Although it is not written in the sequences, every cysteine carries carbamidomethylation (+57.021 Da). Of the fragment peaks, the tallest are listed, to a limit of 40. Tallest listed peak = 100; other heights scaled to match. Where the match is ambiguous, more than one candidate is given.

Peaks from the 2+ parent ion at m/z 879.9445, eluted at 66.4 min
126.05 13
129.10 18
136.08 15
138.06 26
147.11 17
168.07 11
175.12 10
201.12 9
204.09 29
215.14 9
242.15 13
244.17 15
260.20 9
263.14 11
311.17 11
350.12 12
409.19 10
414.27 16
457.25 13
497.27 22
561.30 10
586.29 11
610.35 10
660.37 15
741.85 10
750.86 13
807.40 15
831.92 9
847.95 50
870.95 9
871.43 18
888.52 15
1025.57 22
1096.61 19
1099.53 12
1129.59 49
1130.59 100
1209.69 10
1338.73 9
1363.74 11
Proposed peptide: M(ox)MAAELAHTLLSLGER (65%); alternatively MM(ox)AAELAHTLLSLGER (35%)
Localization is not certain.
Identified fragments (first sequence):
mz,ion
847.95,prec-CH4SO^2
1025.57,y9
1096.61,y10
871.43,prec-NH3^2
888.52,y8
350.12,b3
175.12,y1
1209.69,y11
561.30,y5
870.95,prec-H2O^2
1338.73,y12

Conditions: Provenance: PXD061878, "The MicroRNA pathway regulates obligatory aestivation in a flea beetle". The sample material stems from Psylliodes chrysocephalus. Experimental condition: material: whole body, adult females (pool of 4). Proteolysis: trypsin. Which instrument and fragmentation? Q Exactive and HCD.